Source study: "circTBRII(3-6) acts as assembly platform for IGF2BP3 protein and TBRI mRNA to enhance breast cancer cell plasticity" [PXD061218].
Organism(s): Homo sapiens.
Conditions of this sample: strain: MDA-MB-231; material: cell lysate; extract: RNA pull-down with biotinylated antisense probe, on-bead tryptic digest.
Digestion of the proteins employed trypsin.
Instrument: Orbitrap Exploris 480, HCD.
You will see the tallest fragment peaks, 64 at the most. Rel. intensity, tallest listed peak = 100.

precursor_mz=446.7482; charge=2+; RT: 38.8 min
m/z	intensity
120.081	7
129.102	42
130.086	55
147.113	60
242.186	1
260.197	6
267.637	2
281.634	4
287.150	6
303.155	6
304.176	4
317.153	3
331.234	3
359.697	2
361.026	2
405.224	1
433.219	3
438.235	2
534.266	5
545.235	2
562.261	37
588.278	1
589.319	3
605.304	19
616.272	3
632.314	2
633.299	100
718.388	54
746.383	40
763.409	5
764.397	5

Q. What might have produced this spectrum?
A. FREEAIK, probability 98%

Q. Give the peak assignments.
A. 120.081 imm F, 129.102 y1-H2O, 130.086 y1-NH3, 147.113 y1, 242.186 y2-H2O, 260.197 y2, 281.634 b4^2, 287.150 b2-NH3, 304.176 b2, 317.153 b5^2, 331.234 y3, 405.224 a3, 433.219 b3, 438.235 prec-NH3^2, 534.266 a4, 545.235 b4-NH3, 562.261 b4, 589.319 y5, 605.304 a5, 616.272 b5-NH3, 633.299 b5, 718.388 a6, 746.383 b6

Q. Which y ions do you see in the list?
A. y1, y2, y3 and y5.